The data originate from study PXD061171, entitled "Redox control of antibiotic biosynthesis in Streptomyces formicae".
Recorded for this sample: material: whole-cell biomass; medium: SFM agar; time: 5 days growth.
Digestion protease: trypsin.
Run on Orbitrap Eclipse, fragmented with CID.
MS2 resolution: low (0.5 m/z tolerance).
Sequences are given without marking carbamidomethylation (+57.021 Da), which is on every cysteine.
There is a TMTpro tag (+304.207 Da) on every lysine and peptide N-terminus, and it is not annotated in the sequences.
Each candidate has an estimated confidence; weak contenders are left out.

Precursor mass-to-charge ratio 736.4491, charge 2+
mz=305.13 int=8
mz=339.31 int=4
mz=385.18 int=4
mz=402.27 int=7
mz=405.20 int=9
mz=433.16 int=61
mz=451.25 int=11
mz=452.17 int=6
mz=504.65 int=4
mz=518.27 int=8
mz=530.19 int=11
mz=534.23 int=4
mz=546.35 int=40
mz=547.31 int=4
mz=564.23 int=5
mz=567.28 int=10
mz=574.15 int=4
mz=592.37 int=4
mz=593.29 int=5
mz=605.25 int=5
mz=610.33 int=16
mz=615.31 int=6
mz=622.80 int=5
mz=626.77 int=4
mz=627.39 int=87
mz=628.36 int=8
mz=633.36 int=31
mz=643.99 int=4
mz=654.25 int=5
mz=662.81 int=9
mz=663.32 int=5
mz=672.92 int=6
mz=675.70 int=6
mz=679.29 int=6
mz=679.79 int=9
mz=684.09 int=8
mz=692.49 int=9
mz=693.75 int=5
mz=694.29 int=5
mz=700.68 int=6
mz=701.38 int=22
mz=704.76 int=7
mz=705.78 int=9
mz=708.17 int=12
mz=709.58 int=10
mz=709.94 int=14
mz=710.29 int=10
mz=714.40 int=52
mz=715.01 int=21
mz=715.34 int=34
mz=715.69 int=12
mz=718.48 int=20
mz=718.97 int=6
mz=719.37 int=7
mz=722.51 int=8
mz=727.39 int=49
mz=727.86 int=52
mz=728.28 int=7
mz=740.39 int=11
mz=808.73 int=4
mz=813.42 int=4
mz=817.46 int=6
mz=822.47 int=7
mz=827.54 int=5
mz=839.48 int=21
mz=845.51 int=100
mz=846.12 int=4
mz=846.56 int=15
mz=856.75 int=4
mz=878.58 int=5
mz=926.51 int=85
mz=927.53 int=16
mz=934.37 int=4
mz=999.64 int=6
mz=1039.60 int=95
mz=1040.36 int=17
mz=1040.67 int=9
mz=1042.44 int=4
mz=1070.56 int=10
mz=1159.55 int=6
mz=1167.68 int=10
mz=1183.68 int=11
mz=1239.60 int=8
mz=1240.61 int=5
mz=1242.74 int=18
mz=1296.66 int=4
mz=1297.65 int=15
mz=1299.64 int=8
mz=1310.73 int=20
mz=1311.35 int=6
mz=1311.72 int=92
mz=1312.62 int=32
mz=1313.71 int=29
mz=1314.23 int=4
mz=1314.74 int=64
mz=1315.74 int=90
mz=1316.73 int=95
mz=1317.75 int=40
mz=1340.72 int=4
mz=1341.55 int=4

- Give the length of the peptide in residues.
  Residue count: 12.

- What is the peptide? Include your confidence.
  - QLSVLPGALGGR | near certain, 99%

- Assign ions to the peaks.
  y4 = 402.27; y6 = 530.19; y7 = 627.39; y8 = 740.39; y9 = 839.48; y10 = 926.51; y11 = 1039.60; b1 = 433.16; b2 = 546.35; b3 = 633.36; b5 = 845.51; b7 = 999.64; b8 = 1070.56; b9 = 1183.68; b11 = 1297.65; y4-NH3 = 385.18; y7-NH3 = 610.33; y9-NH3 = 822.47; b3-H2O = 615.31; b4-H2O = 714.40; b5-H2O = 827.54; a1 = 405.20; a2 = 518.27; a5 = 817.46; precursor-H2O^2+ = 727.86; b2 M+1 = 547.31; y7 M+1 = 628.36; y10 M+1 = 927.53

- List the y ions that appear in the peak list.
  y4, y6, y7, y8, y9, y10 and y11.

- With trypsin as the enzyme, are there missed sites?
  No missed sites.